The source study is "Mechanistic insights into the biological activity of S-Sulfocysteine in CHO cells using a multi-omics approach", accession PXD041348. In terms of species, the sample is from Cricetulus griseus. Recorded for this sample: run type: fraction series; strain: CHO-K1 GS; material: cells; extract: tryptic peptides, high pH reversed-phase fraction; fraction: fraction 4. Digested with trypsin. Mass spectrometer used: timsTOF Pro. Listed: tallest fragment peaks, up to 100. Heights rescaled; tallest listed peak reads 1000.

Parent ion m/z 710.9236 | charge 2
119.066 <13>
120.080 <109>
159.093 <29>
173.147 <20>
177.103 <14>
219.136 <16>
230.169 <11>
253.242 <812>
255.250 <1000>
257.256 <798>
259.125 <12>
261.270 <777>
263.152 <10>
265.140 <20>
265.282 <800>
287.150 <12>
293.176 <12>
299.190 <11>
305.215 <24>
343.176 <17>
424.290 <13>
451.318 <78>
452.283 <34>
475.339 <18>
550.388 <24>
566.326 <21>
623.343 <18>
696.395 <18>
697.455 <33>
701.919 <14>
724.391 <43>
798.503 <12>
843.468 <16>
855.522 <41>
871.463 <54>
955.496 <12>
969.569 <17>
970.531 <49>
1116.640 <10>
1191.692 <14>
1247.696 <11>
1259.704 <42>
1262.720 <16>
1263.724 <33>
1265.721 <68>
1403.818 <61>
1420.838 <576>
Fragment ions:
y1	451.32
y2	550.39
y3	697.46
y4	798.50
y5	855.52
y6	969.57
b1	452.28
b2	566.33
b3	623.34
b4	724.39
b5	871.46
b6	970.53
a1	424.29
a4	696.40
a5	843.47
p-H2O++	701.92
p	1420.84
imm(F)	120.08
intact tag	305.22
Assignment: [TMTpro]-FNGTFVK[TMTpro]
Certainty: strong, 90%
Other contenders: none found
PTMs: a TMTpro tag on the N-terminus and a TMTpro tag on K7
Formula: C55[13C]14H107N11[15N]4O16
Theoretical neutral mass: 1419.8371 Da
Share of listed intensity explained: 20%
Backbone bonds with an ion: 6 of 6
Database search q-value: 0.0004
Stretches of unproven order: none